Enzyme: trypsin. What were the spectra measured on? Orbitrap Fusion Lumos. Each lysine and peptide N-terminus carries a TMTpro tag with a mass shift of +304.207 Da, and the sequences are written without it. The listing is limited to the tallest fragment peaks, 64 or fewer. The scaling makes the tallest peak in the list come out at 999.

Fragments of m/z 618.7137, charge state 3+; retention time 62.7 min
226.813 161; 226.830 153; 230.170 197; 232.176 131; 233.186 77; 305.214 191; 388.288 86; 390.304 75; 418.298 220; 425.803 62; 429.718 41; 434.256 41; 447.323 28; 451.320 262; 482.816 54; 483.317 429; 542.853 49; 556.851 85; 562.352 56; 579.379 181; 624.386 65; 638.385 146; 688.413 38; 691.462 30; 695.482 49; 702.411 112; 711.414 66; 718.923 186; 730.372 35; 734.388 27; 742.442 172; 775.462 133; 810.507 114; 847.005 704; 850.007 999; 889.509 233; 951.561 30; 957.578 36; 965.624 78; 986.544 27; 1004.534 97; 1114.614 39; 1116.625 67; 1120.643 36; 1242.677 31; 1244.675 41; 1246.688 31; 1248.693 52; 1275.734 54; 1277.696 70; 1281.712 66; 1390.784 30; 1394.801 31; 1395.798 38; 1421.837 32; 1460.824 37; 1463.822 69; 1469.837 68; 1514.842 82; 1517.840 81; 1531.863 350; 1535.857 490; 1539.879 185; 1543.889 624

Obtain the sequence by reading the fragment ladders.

The precursor appears at m/z 618.7137 with charge 3+; its neutral mass is 1853.119 Da.

The y ladder begins at 19.018 (water plus a proton) and is read from the C-terminus:
y1 451.320: +432.302 = K(+304.21)
y2 579.379: +128.059 = Q
y3 742.442: +163.063 = Y
y4 889.509: +147.067 = F
y5 1004.534: +115.025 = D
Final y -> MH+: 849.59 = a mass that would fit K(+304.21) + L/I, after taking off the terminal +304.21

b series (read from the N-terminus; start 1.007, a proton):
b1 418.298: +417.291 = L/I with the terminal +304.21
b3 965.624: +547.326 = a mass that would fit D + K(+304.21)

From b 418.298, y 1004.534 and the neutral mass: 432.30 = K(+304.21)

For the matched peptide, IKDFYQK, the calculated mass is 1853.123 Da. Caveat: nothing in these steps tells L from I.

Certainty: 99%
Explained peaks: {"305.214": "tag ion", "390.304": "a1", "418.298": "b1", "425.803": "b2 2+", "451.320": "y1", "483.317": "b3 2+", "556.851": "b4 2+", "562.352": "y2-NH3", "579.379": "y2", "638.385": "b5 2+", "702.411": "b6 2+", "718.923": "y6 2+", "742.442": "y3", "889.509": "y4", "965.624": "b3", "1004.534": "y5"}